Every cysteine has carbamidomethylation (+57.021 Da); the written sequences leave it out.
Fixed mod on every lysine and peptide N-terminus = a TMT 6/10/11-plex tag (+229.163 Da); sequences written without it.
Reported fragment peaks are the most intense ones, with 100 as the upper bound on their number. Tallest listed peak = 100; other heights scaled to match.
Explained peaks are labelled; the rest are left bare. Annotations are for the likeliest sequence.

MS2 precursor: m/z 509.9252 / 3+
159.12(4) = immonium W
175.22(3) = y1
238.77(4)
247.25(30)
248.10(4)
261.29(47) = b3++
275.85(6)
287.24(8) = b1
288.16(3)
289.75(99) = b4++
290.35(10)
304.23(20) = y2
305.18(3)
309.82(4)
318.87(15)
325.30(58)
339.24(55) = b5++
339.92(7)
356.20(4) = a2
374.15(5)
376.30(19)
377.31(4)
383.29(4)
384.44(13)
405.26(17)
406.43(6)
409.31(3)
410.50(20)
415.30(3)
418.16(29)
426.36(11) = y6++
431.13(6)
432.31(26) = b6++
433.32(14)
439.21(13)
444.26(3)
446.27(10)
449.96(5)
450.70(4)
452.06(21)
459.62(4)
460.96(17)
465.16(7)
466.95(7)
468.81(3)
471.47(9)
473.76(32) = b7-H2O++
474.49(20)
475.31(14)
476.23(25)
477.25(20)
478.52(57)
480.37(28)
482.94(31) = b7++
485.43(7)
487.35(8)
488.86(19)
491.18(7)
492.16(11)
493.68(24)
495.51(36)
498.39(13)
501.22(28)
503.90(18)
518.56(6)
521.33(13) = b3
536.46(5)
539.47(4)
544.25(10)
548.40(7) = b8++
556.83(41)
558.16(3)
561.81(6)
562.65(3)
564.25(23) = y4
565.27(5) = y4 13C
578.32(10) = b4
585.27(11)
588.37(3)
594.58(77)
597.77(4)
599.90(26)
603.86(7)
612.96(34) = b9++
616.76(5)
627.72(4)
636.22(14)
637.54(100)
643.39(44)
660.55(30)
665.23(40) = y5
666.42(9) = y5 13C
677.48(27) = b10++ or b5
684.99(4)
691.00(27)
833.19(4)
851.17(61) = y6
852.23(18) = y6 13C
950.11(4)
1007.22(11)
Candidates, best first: {"GPHGVWTMEER": "near certain"}
Modified residues: only the fixed ones
Molecular formula: C64[13C]4H103N18[15N]O19S
Calculated mass: 1526.7503 Da
Matched intensity: 33%
Bonds covered: 9 of 10
Organism: Homo sapiens
Precursor neutral mass: 1526.754 Da

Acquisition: Taxonomy: Homo sapiens. Recorded for this sample: run type: fraction series; material: hiPSC-derived pancreatic endocrine cells and adult pancreatic islets (mixed in TMT pool); extract: basic pH reversed-phase peptide fraction. Digestion: trypsin. Recorded with CID fragmentation (instrument: Orbitrap Fusion). Fragment tolerance: 0.5 m/z.